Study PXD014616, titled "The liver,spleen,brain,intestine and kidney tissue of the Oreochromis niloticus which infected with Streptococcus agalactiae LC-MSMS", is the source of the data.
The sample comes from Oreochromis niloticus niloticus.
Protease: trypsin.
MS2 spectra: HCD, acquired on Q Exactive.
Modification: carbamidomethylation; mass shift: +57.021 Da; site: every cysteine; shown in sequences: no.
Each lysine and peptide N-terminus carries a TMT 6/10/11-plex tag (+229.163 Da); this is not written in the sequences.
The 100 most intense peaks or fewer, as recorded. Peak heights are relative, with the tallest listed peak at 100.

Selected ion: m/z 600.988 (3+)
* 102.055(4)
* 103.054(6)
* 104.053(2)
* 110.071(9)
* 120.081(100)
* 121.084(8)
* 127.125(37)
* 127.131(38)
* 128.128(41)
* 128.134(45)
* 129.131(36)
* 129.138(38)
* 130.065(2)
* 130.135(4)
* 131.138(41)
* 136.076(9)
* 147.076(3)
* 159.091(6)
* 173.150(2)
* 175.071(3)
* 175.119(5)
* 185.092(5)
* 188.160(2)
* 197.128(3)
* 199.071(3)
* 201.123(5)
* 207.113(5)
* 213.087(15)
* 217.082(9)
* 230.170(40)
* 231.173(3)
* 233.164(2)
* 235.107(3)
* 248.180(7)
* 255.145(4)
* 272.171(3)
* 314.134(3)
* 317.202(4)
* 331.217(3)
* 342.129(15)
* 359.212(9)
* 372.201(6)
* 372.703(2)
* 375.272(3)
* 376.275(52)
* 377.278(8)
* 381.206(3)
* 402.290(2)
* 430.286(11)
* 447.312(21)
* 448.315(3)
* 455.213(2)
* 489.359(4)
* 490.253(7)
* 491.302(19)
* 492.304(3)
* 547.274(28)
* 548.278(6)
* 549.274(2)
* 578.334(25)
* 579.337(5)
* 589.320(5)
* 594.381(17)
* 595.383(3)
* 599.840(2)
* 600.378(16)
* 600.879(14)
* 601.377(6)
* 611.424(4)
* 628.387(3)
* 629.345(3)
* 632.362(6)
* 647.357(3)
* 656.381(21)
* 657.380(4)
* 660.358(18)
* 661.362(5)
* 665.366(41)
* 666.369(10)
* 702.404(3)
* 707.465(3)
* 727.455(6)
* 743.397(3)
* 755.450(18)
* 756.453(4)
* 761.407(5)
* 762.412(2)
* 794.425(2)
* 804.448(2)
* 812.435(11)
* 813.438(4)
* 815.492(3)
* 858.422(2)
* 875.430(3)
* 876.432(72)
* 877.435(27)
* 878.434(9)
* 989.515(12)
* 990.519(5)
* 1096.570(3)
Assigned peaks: imm. E = 102.055; imm. M = 104.053; imm. F = 120.081; imm. F+i = 121.084; reporter ion = 127.125; reporter ion = 127.131; reporter ion = 128.128; reporter ion = 128.134; reporter ion = 129.131; reporter ion = 129.138; reporter ion = 130.135; reporter ion = 131.138; SS-28 internal = 147.076; SS internal = 175.071; TD-18 internal = 199.071; FS-28 internal = 207.113; TD internal = 217.082; cleaved tag = 230.170; cleaved tag+i = 231.173; FS internal = 235.107; a1 = 331.217; b1 = 359.212; y1 = 376.275; y1+i = 377.278; b2 = 490.253; y2 = 491.302; y2+i = 492.304; b3 = 547.274; b3+i = 548.278; y3 = 578.334; y3+i = 579.337; a4 = 632.362; y4-18 = 647.357; b4 = 660.358; b4+i = 661.362; y4 = 665.366; y4+i = 666.369; b5-18 = 743.397; b5 = 761.407; b5+i = 762.412; y5-18 = 794.425; y5 = 812.435; y5+i = 813.438; b6-18 = 858.422; b6 = 876.432; b6+i = 877.435; b6+2i = 878.434; b7 = 989.515; b7+i = 990.519
Putative IDs:
1. EMGLTDLFSSDK: confident
Chemical formula: C73[13C]8H131N15[15N]2O26S
Cleavages seen: 11 of 11
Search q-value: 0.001
From protein: Antithrombin-III (SERPINC1, I3JLQ7)
Precursor neutral mass: 1799.942 Da
Order taken from the database: none